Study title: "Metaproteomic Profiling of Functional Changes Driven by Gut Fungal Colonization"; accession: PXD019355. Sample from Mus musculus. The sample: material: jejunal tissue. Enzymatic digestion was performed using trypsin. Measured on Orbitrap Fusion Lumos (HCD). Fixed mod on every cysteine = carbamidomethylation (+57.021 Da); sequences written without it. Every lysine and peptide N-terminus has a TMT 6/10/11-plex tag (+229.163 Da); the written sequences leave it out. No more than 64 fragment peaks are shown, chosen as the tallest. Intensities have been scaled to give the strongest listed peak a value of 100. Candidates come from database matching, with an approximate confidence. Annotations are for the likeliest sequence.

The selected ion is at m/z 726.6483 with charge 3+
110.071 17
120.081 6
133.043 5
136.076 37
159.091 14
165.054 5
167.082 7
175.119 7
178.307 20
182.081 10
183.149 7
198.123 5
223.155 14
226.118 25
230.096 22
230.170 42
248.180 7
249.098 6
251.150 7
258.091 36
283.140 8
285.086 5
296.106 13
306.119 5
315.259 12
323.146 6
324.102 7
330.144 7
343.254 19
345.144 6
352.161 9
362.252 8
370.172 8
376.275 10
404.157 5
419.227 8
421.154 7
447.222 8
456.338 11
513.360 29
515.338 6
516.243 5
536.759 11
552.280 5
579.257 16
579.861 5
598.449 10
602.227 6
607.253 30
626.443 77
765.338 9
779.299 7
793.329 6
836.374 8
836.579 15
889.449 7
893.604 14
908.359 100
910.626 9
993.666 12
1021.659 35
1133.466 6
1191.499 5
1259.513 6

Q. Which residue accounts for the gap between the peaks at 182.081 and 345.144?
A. Spacing 163.063 -> tyrosine (Y), residue mass 163.063.

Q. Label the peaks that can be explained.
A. 133.04 is Imm-C(cam) | 136.08 is Imm-Y | 159.09 is Imm-W | 182.08 is y1 | 230.17 is intact tag | 283.14 is internal PQG | 345.14 is y2 | 370.17 is internal PQGS | 419.23 is a2 | 421.15 is internal PCY | 447.22 is b2 | 579.26 is a3 | 602.23 is y4 | 607.25 is b3 | 765.34 is a4 | 793.33 is b4 | 908.36 is b5 | 1133.47 is b7 | 1259.51 is b9-18

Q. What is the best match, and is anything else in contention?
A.
1. GCCWDPQGSISVPCYY, 0.99